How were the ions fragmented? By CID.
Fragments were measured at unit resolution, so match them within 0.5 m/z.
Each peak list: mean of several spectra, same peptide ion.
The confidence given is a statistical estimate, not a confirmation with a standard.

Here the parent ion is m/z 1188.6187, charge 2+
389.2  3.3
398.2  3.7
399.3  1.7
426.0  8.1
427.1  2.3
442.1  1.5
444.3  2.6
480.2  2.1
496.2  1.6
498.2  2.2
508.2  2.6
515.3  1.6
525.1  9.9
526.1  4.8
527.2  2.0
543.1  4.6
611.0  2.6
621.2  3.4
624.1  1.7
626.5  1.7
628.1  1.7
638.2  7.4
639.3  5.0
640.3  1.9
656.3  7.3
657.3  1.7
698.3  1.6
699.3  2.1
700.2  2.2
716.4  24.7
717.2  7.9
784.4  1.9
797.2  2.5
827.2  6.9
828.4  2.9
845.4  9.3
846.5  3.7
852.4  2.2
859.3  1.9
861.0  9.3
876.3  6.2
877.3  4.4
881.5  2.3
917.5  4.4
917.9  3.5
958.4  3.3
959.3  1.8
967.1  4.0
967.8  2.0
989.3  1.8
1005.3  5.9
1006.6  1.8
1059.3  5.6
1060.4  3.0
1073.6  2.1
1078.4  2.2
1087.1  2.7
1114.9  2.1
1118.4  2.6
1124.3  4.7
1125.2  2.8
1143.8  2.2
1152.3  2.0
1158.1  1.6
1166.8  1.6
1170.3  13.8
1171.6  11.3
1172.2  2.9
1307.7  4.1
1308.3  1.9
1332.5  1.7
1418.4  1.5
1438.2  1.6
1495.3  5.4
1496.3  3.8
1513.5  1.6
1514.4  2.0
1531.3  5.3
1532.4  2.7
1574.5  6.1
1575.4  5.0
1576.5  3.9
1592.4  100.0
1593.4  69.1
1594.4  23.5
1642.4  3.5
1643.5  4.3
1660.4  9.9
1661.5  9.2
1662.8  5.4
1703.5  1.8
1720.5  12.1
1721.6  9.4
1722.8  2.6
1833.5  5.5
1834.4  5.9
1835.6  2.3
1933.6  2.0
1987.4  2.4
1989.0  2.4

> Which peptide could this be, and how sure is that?
* ETNVVLKPGMTFTIEPMVNAGK, 99%

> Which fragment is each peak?
426.0 is b4-H2O+ | 525.1 is b5-H2O+ | 543.1 is b5+ | 638.2 is b6-H2O+ | 656.3 is b6+ | 657.3 is b6+ isotope | 716.4 is y7+ | 827.2 is y8-H2O+ | 845.4 is y8+ | 846.5 is y8+ isotope | 861.0 is y16++ | 1059.3 is y10+ | 1060.4 is y10+ isotope | 1152.3 is b11-H2O+ | 1170.3 is b11+ | 1574.5 is y15-H2O+ | 1592.4 is y15+ | 1593.4 is y15+ isotope | 1643.5 is b15-NH3+ | 1660.4 is b15+ | 1661.5 is b15+ isotope | 1720.5 is y16+ | 1721.6 is y16+ isotope

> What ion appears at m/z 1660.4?
The peak at m/z 1660.4 comes from b15+, that is, the first 15 residues (ETNVVLKPGMTFTIE), charge 1+.

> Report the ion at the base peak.
mz=1592.4; ion=y15+; description=the last 15 residues (PGMTFTIEPMVNAGK), charge 1+

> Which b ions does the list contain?
b5, b6, b11 and b15.

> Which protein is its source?
Methionine aminopeptidase (map, P0AE18), residues 190 to 211.